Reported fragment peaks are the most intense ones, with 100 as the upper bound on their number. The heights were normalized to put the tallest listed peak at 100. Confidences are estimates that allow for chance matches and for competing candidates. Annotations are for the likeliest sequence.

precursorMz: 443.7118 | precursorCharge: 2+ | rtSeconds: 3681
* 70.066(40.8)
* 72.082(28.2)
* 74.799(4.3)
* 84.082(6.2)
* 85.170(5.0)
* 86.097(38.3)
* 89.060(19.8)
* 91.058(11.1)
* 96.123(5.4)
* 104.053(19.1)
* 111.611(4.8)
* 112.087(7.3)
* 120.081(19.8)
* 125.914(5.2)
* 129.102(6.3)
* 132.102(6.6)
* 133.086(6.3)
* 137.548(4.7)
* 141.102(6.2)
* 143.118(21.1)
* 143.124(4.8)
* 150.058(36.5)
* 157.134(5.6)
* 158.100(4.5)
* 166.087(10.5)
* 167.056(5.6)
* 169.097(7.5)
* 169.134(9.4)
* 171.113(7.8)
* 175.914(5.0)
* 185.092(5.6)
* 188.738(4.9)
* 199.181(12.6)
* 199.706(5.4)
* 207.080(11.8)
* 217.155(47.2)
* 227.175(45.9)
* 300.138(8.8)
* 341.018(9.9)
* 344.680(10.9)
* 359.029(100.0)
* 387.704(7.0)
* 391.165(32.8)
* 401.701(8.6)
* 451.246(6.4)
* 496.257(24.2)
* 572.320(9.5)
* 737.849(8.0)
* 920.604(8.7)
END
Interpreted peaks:
70.066	imm P
72.082	imm V
104.053	imm M
141.102	a2
150.058	y1
169.097	b2
207.080	y2
300.138	b3
391.165	y4
496.257	b5
Match: APMPVPSGM
Conf.: secure, 99%
Modifications: none
Share of listed intensity explained: 29%
Backbone bonds with an ion: 5 of 8
Protein's organism: Homo sapiens
Neutral mass: 885.409 Da
Order not shown by the fragments: A1-P2, P4-V5, P6-S7

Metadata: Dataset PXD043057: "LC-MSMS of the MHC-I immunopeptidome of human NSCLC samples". The sample comes from Homo sapiens. Recorded for this sample: material: lung tumor tissue; clinical group: non-small cell lung carcinoma; extract: MHC class I immunoprecipitation (W6/32), eluted peptides. Protease: none. Run on orbitrap.